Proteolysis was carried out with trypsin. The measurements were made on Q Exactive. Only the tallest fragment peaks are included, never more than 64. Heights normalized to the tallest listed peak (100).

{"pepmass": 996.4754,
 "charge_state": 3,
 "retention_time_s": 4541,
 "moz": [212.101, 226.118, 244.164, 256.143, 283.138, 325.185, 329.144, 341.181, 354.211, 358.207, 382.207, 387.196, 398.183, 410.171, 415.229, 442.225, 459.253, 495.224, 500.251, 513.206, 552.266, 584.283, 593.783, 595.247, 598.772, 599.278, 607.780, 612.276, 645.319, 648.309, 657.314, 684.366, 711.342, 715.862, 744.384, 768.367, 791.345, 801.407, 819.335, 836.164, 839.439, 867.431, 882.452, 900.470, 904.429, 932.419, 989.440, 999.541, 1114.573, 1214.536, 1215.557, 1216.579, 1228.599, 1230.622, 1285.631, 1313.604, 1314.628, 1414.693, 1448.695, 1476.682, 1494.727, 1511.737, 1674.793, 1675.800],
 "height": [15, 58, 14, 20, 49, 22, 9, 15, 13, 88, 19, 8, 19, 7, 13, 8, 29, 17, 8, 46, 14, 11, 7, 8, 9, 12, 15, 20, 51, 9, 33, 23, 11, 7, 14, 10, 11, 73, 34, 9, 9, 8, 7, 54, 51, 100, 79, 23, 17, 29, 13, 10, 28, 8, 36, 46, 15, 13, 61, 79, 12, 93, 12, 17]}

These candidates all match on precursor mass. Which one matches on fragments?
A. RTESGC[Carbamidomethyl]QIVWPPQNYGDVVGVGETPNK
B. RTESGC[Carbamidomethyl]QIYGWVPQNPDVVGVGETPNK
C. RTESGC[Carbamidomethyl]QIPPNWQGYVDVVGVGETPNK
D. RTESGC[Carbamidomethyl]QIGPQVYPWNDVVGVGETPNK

Answer D: RTESGC[Carbamidomethyl]QIGPQVYPWNDVVGVGETPNK. Counting the matched b and y ions gives 14 for A, 12 for B, 12 for C and 23 for D.

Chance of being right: 99%
Explained peaks:
* 932.419 = b8+
* 1511.737 = y14+
* 358.207 = y3+
* 989.440 = b9+
* 1476.682 = b13+
* 801.407 = y8+
* 1448.695 = a13+
* 226.118 = int. PQ
* 900.470 = y9+
* 904.429 = a8+
* 645.319 = y6+
* 283.138 = int. GPQ
* 513.206 = int. PWND
* 1313.604 = b12+
* 1285.631 = a12+
* 819.335 = b7+
* 657.314 = b12++
* 1214.536 = b11+
* 459.253 = y4+
* 1228.599 = y12+
* 999.541 = y10+
* 325.185 = int. PQV
* 612.276 = int. PWNDV
* 398.183 = int. PWN
* 382.207 = int. GPQV
* 495.224 = b9++
* 1675.800 = y15+ isotope
* 1114.573 = y11+
* 212.101 = int. PN
* 607.780 = b11++
* 341.181 = y3-NH3+
* 744.384 = y7+
* 1414.693 = y13+
* 1494.727 = y14-NH3+
* 1674.793 = y15+
* 599.278 = b11-H2O++ isotope
* 711.342 = int. PWNDVV
* 791.345 = a7+
* 329.144 = int. NDV
* 648.309 = b12-H2O++
* 598.772 = b11-H2O++
* 387.196 = b3+
* 442.225 = y4-NH3+
* 882.452 = y9-H2O+
* 410.171 = b7++